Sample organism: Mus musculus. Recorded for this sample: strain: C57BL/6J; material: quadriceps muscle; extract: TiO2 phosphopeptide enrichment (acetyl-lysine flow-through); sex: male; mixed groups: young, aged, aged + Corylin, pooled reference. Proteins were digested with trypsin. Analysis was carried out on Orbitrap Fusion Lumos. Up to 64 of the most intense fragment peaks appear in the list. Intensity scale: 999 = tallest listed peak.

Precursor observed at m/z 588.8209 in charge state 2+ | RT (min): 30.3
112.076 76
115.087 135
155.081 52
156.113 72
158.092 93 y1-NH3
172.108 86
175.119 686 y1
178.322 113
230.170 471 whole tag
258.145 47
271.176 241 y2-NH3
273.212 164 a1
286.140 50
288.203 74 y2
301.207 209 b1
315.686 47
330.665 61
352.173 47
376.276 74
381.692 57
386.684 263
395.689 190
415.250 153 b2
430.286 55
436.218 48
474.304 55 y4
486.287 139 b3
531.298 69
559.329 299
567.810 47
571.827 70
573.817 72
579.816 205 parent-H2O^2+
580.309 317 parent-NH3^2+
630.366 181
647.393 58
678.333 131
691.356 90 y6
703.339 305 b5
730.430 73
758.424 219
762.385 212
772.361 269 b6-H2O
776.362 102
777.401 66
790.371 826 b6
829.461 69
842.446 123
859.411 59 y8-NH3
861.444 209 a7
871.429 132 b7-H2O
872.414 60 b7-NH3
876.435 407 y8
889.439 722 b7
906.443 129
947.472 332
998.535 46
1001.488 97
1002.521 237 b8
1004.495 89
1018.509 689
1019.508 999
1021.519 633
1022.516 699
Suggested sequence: [+229.1629]-ANACNSVIR
Probability: 99%
Molecular formula: C45[13C]4H86N15[15N]O15S
Matched intensity: 47%
Species: Mus musculus
Order not fixed by the main ion series: C4-N5